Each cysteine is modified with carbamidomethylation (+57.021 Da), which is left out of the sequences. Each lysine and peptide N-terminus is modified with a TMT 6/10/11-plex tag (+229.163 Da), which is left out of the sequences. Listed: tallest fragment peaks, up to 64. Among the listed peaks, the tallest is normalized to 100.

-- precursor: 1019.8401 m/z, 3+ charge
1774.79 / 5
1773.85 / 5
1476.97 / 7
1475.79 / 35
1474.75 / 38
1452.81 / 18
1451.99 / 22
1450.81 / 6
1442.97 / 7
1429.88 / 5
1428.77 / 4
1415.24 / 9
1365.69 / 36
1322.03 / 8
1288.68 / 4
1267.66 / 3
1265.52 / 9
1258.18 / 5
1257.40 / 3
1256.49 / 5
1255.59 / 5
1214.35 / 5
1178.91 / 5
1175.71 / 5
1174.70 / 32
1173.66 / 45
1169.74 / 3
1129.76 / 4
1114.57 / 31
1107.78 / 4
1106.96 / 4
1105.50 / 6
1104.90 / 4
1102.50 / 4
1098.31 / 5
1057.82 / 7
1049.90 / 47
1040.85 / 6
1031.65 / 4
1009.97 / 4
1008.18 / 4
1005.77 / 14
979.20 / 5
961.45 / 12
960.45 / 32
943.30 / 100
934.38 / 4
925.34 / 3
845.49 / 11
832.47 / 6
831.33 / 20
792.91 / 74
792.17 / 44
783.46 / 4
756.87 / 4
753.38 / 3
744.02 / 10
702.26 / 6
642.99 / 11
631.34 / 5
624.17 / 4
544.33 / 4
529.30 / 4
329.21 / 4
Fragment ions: y5 (529.30), y9 (845.49), y11 (1031.65), y12 (1102.50), y13 (1173.66), y14 (1288.68), y15 (1474.75), y18 (1773.85), y21++ (1049.90), y24++ (1214.35), y27++ (1322.03), b1 (329.21), b4 (544.33), b5 (631.34), b7 (831.33), b8 (960.45), b11++ (642.99), b14++ (792.17), b16++ (943.30), b19++ (1057.82), b20++ (1106.96), b24++ (1265.52), b11-NH3 (1267.66), b13-H2O (1450.81), b14-H2O++ (783.46), b18-NH3++ (1005.77), b7 13C (832.47), b8 13C (961.45), y13 13C (1174.70), y15 13C (1475.79), y18 13C (1774.79)
Putative IDs:
- VSGASAEEPARPSDWDAASVGSATPASVR, probability 99%
Elemental formula: C126[13C]4H206N37[15N]O47 | Monoisotopic mass: 3056.5002 Da | Precursor mass error: -0.6 ppm | Backbone bonds with an ion: 15 of 28 | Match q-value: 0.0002 | Protein match: Pre-mRNA-splicing factor cef-1 (PAPYR_7033, A0ABQ8UDV5) | Organism: Paratrimastix pyriformis | Observed mass: 3056.498 Da | Order not shown by the fragments: G3-A4, A6-E7, P9-R11, P12-D14, G21-T24, P25-R29

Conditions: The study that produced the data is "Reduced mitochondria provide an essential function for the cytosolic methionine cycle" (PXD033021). organism=Paratrimastix pyriformis. Recorded for this sample: material: cells; tmt channels: differential centrifugation subcellular fractions (LOPIT). Enzyme used for proteolysis: trypsin. Acquisition details: instrument Orbitrap Fusion, fragmentation CID. Expect fragment mass errors of up to 0.5 m/z.